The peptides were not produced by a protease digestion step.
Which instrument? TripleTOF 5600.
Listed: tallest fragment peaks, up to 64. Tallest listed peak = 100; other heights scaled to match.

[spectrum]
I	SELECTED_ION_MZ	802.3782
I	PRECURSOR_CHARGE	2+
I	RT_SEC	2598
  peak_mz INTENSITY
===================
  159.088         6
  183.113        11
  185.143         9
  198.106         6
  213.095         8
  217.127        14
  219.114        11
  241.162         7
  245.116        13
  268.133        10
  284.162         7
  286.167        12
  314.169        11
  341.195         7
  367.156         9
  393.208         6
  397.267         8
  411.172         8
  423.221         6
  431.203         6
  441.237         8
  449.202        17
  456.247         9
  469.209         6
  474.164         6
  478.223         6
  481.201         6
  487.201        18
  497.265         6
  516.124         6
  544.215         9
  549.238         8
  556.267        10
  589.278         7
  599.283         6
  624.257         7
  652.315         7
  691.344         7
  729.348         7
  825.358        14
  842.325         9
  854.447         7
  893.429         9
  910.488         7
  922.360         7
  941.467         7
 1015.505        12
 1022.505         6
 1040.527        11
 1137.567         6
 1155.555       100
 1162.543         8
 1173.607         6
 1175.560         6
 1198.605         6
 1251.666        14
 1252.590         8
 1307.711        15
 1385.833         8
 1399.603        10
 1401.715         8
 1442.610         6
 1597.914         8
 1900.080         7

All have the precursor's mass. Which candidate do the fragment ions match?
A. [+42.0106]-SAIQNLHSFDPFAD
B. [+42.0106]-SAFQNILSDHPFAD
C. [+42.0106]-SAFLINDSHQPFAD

A.

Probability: 99%
What each peak is: {"449.202": "y4", "1162.543": "y10", "314.169": "b3 +[+42.0106]-SAI", "556.267": "b5 +QN", "893.429": "b8 +LHS", "1040.527": "b9 +F", "1155.555": "b10 +D", "1252.590": "b11 +P", "431.203": "y4-H2O", "729.348": "y13-NH3²⁺", "652.315": "b6-NH3", "1022.505": "b9-H2O", "1137.567": "b10-H2O", "691.344": "b12-H2O²⁺", "286.167": "a3"}